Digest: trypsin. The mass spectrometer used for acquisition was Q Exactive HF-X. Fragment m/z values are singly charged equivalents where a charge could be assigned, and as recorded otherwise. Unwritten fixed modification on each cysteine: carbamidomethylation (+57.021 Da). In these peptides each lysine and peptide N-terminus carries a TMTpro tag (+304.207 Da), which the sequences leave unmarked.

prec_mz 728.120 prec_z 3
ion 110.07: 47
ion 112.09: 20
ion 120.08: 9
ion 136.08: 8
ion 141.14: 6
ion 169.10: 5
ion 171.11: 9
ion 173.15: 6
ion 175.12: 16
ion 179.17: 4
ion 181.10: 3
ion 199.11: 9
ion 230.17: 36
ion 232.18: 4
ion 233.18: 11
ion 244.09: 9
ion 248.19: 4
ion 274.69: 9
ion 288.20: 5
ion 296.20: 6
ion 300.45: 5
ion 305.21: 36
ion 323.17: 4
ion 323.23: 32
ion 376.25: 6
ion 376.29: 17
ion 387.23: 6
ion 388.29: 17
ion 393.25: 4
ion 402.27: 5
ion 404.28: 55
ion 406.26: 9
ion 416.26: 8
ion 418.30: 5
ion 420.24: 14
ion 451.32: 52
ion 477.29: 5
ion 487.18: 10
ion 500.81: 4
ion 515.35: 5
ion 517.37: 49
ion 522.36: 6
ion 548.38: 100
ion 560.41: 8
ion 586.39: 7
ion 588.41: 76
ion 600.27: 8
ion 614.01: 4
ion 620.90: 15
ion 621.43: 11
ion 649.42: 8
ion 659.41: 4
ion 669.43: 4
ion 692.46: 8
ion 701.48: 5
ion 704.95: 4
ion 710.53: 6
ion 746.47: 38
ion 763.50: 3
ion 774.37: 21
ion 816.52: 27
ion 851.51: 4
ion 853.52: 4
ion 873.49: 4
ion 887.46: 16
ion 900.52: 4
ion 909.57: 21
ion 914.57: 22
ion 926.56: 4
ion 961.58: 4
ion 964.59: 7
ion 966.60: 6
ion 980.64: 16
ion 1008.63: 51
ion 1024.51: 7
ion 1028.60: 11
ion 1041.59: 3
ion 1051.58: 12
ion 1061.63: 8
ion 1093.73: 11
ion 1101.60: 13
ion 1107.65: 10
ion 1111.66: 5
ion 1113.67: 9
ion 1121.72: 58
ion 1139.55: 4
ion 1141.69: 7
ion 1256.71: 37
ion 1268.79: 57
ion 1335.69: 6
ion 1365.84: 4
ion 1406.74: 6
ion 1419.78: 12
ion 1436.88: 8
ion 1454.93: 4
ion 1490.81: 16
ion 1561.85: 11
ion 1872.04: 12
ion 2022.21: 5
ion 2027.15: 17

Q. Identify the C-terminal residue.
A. The residue is lysine (K).

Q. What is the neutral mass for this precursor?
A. 2181.338 Da, calculated as (m/z − 1.00728) × 3.

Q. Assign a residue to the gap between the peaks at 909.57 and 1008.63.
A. The gap equals 99.06 and corresponds to valine (V), which has a residue mass of 99.07.

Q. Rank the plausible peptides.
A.
1. DGKVIFPAPTPK (99%)

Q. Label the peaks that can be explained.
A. 120.08: imm F, 274.69: y2++, 305.21: tag ion, 420.24: b1, 451.32: y1, 548.38: y2, 649.42: y3, 746.47: y4, 909.57: b3, 914.57: y6, 980.64: a4, 1008.63: b4, 1061.63: y7, 1093.73: a5, 1121.72: b5, 1268.79: b6, 1365.84: b7, 1436.88: b8

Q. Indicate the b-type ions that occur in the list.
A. b1, b3, b4, b5, b6, b7 and b8.

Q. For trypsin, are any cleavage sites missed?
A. The count is 1, after K3.

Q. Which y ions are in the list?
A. y1, y2, y3, y4, y6 and y7.